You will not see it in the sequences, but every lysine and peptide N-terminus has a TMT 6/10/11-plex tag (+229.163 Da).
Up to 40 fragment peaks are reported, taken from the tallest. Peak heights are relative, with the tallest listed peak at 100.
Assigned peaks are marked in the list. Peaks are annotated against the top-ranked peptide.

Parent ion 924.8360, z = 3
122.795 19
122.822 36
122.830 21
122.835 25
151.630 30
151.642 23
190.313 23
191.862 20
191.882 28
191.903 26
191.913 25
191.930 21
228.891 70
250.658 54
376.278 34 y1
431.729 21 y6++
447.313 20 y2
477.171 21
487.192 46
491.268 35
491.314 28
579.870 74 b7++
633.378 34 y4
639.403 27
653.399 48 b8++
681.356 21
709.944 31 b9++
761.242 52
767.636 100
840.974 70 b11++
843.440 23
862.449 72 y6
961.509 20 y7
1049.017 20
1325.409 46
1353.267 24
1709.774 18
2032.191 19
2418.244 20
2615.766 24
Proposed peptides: {"KTLTAANFIM(ox)DMVNN(deam)GEAK": "90%", "KTLTAANFIM(ox)DMVN(deam)NGEAK": "10%"}
Positional isomers that this scan does not fully resolve.
Molecular formula: C112[13C]12H205N26[15N]3O37S2
Monoisotopic mass: 2771.4806 Da
Intensity explained: 31%
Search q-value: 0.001

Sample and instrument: The sample was obtained from Lacticaseibacillus rhamnosus. The study compares the proteomes of naturally secreted extracellular vesicles (EVs) and artificially generated cell-derived vesicles (CDVs) from a water kefir isolate of Lactobacillus rhamnosus. The vesicle types were also compared in antioxidant and anti-inflammatory cell assays. Six samples were TMT 6-plex labelled and pooled into one LC-MS/MS run. Recorded for this sample: strain: BS-Pro-8 (KCTC 15876BP); material: bacterial vesicles (extracellular vesicles and cell-derived vesicles, pooled); method: TMT 6-plex, nano-LC C18, Orbitrap Exploris 480; tmt channels: extracellular vesicles and cell-derived vesicles. Enzymatic digestion was performed using trypsin. MS/MS fragmentation: HCD.